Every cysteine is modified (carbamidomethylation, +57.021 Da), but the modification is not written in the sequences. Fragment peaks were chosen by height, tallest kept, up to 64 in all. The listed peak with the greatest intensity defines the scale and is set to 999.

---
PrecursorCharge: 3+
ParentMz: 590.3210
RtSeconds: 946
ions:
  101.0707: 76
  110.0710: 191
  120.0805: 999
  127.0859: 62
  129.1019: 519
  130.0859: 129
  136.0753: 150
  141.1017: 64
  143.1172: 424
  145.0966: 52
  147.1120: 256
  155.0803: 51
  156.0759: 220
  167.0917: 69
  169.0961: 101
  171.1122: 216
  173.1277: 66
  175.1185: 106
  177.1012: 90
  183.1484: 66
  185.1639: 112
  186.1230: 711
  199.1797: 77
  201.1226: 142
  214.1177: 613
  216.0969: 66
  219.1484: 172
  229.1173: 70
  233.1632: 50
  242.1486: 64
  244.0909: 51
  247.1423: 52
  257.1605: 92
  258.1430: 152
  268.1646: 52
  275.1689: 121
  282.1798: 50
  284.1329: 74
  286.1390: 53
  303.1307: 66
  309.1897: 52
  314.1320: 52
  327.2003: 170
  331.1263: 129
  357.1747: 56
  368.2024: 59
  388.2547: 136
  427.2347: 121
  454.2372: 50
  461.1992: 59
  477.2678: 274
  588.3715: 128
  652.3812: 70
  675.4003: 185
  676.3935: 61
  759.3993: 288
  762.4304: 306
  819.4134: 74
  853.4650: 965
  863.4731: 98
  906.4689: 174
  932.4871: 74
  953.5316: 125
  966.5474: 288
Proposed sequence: LGFKPTDFTSSSILQK
Confidence: confident
Modified residues: none; Monoisotopic mass: 1767.9407 Da; Error: +0.3 ppm; Matched intensity: 43%; From protein: cAMP/cGMP-dependent 3',5'-cAMP/cGMP phosphodiesterase A (pdsA, P12019)
Assigned peaks: [(101.0707, "immonium Q"), (120.0805, "immonium F"), (129.1019, "y(1)-H2O"), (130.0859, "y(1)-NH3"), (143.1172, "a(2)"), (147.1120, "y(1)"), (171.1122, "b(2)"), (257.1605, "y(2)-H2O"), (258.1430, "y(2)-NH3"), (275.1689, "y(2)"), (309.1897, "int KPT-H2O"), (314.1320, "int PTD"), (327.2003, "int KPT"), (388.2547, "y(3)"), (461.1992, "int PTDF"), (588.3715, "y(5)"), (675.4003, "y(6)"), (759.3993, "b(7)"), (762.4304, "y(7)"), (863.4731, "y(8)"), (906.4689, "b(8)")]

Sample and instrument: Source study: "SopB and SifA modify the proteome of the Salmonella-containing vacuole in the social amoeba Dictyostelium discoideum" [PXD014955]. The study covers Dictyostelium discoideum and Salmonella enterica subsp. enterica serovar Typhimurium str. 14028S. Sample details: fraction: gel slice 6. The protease used was trypsin. Tandem mass spectra were obtained on Q Exactive by means of HCD fragmentation.